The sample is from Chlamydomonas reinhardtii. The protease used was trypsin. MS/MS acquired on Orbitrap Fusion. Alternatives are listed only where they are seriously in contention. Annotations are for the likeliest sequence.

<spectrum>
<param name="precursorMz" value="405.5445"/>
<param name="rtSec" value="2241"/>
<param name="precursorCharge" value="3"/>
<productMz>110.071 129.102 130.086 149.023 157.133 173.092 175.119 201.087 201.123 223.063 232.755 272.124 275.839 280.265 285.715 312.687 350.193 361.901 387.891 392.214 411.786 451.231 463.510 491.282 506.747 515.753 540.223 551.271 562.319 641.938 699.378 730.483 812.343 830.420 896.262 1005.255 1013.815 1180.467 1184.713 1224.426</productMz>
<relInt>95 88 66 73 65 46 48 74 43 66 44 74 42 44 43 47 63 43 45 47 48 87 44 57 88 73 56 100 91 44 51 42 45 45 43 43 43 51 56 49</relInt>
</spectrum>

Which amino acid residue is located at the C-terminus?
K, that is, lysine.

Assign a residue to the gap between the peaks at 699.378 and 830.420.
The residue mass of methionine (M) is 131.040, which matches the gap of 131.042.

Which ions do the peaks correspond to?
* 110.071 = Imm-H
* 129.102 = y1-H2O
* 130.086 = y1-NH3
* 157.133 = a2
* 173.092 = internal AE-CO
* 201.087 = internal AE
* 201.123 = internal VT
* 272.124 = internal AEA
* 350.193 = y7²⁺
* 392.214 = y4
* 451.231 = y9²⁺
* 491.282 = y5
* 506.747 = y10-H2O²⁺
* 515.753 = y10²⁺
* 551.271 = y11²⁺
* 562.319 = y6
* 699.378 = y7
* 830.420 = y8

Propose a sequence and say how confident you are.
LAEAMHAVTSGK - 99%

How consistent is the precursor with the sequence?
Theory gives m/z 405.5448; the error is then -0.7 ppm.

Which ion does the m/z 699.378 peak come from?
Identity of m/z 699.378: y7 - the last 7 residues (HAVTSGK), charge 1+.